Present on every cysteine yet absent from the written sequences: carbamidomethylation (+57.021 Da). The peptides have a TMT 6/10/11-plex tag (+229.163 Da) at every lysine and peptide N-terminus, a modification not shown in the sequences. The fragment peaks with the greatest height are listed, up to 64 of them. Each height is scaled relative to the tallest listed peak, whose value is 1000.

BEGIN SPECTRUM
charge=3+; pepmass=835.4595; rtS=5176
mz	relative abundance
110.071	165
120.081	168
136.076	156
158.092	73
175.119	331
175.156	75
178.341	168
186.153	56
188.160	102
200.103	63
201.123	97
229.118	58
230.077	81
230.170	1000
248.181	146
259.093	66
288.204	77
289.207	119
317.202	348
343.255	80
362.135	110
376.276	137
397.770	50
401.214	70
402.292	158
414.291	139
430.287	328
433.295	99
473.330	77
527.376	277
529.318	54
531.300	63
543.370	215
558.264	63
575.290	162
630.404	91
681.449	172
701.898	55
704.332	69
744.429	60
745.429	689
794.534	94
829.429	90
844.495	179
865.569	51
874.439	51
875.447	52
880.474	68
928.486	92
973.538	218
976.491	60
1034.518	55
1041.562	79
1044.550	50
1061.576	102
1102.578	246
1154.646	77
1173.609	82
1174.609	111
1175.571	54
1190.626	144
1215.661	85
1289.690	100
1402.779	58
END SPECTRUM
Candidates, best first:
#1 SLLSDVEELVEKENQASR (confidence 99%)
Molecular formula: C101[13C]8H184N26[15N]2O38
Error: +1.2 ppm
Bonds covered: 14 of 17
Protein's organism: Homo sapiens
Observed mass: 2503.357 Da
Annotated peaks: 158.09 -> y1-NH3 | 175.12 -> y1 | 200.10 -> internal QA | 201.12 -> internal LS | 229.12 -> internal VE | 230.17 -> whole tag | 259.09 -> internal EE | 289.21 -> a1 | 317.20 -> b1 | 402.29 -> a2 | 430.29 -> b2 | 531.30 -> y7 2+ | 543.37 -> b3 | 558.26 -> y5-NH3 | 575.29 -> y5 | 630.40 -> b4 | 701.90 -> y10 2+ | 704.33 -> y6 | 745.43 -> b5 | 844.50 -> b6 | 880.47 -> y13 2+ | 973.54 -> b7 | 1044.55 -> y7-NH3 | 1061.58 -> y7 | 1102.58 -> b8 | 1173.61 -> y8-NH3 | 1174.61 -> y8-NH3 13C | 1190.63 -> y8 | 1215.66 -> b9 | 1289.69 -> y9 | 1402.78 -> y10

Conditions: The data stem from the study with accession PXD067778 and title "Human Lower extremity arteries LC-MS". Biological source: Homo sapiens. Sample details: material: lower extremity artery. Digested with trypsin. Instrument: TripleTOF 5600; fragmentation: HCD.